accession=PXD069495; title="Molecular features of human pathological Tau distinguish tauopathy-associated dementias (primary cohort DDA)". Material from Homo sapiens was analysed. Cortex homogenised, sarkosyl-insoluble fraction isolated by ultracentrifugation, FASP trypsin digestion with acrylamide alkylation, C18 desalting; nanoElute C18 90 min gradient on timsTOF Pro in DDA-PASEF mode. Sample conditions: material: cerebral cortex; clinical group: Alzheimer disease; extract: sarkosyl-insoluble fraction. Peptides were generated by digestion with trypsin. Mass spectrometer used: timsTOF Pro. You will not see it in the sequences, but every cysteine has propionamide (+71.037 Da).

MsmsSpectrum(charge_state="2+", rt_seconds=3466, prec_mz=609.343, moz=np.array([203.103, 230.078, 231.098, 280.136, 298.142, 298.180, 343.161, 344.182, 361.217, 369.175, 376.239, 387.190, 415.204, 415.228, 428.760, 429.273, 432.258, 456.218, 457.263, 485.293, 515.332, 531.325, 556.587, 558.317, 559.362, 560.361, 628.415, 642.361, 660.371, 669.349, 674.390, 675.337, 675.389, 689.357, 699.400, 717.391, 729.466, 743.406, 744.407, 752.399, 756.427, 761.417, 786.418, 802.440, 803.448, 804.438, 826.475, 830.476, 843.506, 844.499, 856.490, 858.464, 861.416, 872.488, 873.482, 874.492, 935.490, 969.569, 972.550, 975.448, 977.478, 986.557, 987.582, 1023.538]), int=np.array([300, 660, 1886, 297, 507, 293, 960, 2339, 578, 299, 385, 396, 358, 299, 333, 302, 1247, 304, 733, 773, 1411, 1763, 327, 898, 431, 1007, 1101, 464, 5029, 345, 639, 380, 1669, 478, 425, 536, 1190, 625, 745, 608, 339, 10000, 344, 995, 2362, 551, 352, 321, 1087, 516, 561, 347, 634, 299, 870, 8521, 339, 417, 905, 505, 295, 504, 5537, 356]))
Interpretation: TELLTEVASVR (0.99)
Mods: none
Elemental formula: C52H92N14O19
Monoisotopic mass: 1216.6663 Da
Explained intensity: 62%
Bonds covered: 7 of 10
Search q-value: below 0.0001
From protein: Ankyrin-2 (ANK2, Q01484)
Measured neutral mass: 1216.671 Da
Order taken from the database: T1-E2, S9-R11
Peak labels:
761.42: y7
874.49: y8
987.58: y9
660.37: y6
344.18: b3
231.10: b2
531.33: y5
432.26: y4
558.32: b5
485.29: y9-H2O²⁺
457.26: b4
743.41: y7-H2O
361.22: y3
856.49: y8-H2O
642.36: y6-H2O
969.57: y9-H2O
387.19: internal-EVAS
669.35: b6-H2O
786.42: b7
429.27: a4
203.10: a2
415.23: y4-NH3
Likely also present: DNLAQDLATVR/2 at m/z 608.32, with b2 230.08, b3 343.16, y7 802.44, y8 873.48, y9 986.56